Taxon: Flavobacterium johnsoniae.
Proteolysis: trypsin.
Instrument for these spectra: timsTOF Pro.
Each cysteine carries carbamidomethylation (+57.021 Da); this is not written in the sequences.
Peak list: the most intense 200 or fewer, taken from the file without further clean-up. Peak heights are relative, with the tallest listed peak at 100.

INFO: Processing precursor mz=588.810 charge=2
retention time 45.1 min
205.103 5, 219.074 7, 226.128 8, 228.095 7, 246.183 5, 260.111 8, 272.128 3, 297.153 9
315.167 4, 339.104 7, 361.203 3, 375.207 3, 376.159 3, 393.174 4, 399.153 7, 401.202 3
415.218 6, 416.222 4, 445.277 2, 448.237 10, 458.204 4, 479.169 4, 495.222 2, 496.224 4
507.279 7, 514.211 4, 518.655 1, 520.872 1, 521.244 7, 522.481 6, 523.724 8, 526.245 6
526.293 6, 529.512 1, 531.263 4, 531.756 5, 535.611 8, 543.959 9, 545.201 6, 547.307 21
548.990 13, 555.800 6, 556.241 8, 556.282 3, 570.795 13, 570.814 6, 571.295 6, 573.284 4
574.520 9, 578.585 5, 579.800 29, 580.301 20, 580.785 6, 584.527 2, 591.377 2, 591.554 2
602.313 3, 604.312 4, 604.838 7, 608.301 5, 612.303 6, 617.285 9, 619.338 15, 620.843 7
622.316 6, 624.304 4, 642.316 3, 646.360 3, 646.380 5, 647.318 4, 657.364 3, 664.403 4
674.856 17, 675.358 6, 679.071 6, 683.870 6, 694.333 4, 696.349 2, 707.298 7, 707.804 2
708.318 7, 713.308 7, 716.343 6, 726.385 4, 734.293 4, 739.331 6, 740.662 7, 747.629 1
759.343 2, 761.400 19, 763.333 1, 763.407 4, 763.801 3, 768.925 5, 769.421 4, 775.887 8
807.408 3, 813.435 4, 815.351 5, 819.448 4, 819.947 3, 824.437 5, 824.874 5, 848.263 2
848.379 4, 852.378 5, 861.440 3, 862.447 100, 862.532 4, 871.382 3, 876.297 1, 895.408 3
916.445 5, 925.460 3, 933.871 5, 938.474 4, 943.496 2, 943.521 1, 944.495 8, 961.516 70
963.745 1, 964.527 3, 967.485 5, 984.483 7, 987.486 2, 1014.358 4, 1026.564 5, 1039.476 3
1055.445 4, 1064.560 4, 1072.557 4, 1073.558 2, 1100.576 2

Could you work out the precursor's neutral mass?
Applying (m/z − 1.00728) × 2 yields 1175.605 Da.

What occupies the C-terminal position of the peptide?
It is lysine (K).

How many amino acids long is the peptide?
Residue count: 11.

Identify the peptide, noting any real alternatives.
NTVTDVVSDVK
Match confidence: 0.99

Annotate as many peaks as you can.
y8 at 862.447; y9 at 961.516; prec-H2O++ at 579.800; y5 at 547.307; prec-H2O++ M+1 at 580.301; y7 at 761.400; y4 at 448.237; b3-H2O at 297.153; y9-NH3 at 944.495; VTDV internal at 415.218; b6-H2O at 612.303; y2 at 246.183; y6 at 646.380; b3 at 315.167; b5-NH3 at 514.211; DVVS internal at 401.202; y3 at 361.203; y9-H2O at 943.496

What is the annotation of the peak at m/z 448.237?
Identity of m/z 448.237: y4 - the last 4 residues (SDVK), charge 1+.

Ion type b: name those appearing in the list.
b3.

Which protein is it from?
UvrABC system protein A (SAMN05444388_105175, A0A1M7BNG6), residues 140 to 150 (shared; other genes: 1).